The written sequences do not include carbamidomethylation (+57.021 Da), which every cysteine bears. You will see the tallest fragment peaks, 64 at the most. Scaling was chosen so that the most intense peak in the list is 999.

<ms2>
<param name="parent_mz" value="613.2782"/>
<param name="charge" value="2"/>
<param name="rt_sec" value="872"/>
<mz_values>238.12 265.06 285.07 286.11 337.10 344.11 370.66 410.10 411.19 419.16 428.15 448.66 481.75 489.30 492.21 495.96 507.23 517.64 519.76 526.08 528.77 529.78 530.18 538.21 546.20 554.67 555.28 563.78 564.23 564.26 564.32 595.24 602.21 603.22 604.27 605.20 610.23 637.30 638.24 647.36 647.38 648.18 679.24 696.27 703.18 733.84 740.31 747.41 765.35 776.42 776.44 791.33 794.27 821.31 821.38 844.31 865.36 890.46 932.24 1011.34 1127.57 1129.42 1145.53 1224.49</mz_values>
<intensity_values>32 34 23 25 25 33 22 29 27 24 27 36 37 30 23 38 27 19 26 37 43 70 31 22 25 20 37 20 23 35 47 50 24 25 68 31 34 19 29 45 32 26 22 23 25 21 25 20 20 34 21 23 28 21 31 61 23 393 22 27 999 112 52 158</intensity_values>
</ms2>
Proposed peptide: S[+79.9663]PAGGESATVAAK
Reliability: 0.99
PTMs: phosphorylation on S1 | Formula: C47H81N14O22P | Calculated monoisotopic mass: 1224.5387 Da | Backbone bonds with an ion: 6 of 12 | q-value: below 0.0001 | Protein match: N-alpha-acetyltransferase 30 (NAA30, Q147X3) | Location: 55-67 | Organism: Homo sapiens | Stretches of unproven order: S7-A8, T9-K13
Ion assignments: 238.12 (b3-H3PO4), 265.06 (b2), 489.30 (y5), 529.78 (y12^2), 604.27 (prec-H2O^2), 647.38 (y7), 740.31 (b9-H3PO4), 776.42 (y8), 890.46 (y10)

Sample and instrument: Species sampled: Homo sapiens. Experimental condition: strain: HEK293T; material: cell lysate; extract: TiO2 phosphopeptide enrichment. Enzyme: trypsin.